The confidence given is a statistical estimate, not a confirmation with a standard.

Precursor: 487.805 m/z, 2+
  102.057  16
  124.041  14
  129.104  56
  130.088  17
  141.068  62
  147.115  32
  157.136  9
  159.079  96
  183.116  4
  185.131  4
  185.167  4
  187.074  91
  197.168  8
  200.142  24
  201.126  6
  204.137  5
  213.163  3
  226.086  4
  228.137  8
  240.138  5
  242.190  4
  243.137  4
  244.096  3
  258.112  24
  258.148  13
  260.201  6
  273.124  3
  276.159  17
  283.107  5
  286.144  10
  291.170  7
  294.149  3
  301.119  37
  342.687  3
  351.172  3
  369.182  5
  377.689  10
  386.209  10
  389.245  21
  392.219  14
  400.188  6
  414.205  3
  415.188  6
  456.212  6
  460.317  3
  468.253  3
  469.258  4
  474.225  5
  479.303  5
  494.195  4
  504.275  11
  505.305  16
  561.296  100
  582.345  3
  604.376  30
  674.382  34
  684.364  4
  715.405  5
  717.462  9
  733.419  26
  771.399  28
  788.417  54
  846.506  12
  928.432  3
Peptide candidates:
- KISADSIIK (prob. 0.80)
- KEIKSLEK (prob. 0.05)
Neutral mass: 973.595 Da
Fragment annotation (first sequence):
mz,ion
147.115,y1
260.201,y2
460.317,y4
733.419,y7
846.506,y8
242.190,b2
258.148,b5++
715.405,b7
129.104,y1-H2O
130.088,y1-NH3
Probably mixed in: GEAIVITSGK (2+), giving b2 187.074, y2 204.137, b3 258.112, y3 291.170, y4 392.219, y5 505.305, y6 604.376, y7 717.462

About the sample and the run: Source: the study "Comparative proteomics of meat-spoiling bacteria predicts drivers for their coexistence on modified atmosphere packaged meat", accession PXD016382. Recorded for this sample: material: bacterial cells; medium: meat simulation medium; time: exponential growth phase. Protease for the digest: trypsin. The peptide ions were fragmented by HCD; the mass spectrometer was Q Exactive HF-X.